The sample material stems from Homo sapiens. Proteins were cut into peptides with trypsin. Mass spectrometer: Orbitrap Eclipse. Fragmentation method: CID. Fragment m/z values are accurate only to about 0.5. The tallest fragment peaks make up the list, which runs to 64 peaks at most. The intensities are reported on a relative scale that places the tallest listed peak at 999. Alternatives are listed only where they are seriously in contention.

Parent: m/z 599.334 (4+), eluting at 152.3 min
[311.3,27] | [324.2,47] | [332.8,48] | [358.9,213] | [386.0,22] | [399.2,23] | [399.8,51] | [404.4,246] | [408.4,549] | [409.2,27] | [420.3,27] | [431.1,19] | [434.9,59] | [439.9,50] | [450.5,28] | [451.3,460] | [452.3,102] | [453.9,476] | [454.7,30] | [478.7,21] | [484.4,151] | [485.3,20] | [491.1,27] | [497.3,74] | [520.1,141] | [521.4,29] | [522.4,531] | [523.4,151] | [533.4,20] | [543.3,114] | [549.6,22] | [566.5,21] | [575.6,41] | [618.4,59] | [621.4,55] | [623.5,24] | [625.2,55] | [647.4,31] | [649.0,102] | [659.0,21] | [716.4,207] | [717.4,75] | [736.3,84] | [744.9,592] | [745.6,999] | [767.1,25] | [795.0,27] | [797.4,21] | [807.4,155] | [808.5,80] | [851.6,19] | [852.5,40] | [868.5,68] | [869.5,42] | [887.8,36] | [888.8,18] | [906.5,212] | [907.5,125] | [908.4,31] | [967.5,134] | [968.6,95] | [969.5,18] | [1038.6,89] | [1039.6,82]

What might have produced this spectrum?
(tmtpro)-DLNC(cam)VPEIADTLGAVAK(tmtpro), probability 99%

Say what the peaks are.
y12^2+ at 744.9; y2 at 522.4; b5^2+ at 453.9; y1 at 451.3; b4^2+ at 404.4; b5 at 906.5; b10^2+ at 716.4; b4 at 807.4; y2 isotope at 523.4; b5 isotope at 907.5; y1 isotope at 452.3; b4 isotope at 808.5; y3 at 621.4; y9^2+ at 575.6; b3 at 647.4; b1 at 420.3; b11^2+ at 767.1; b9^2+ at 659.0; b2 at 533.4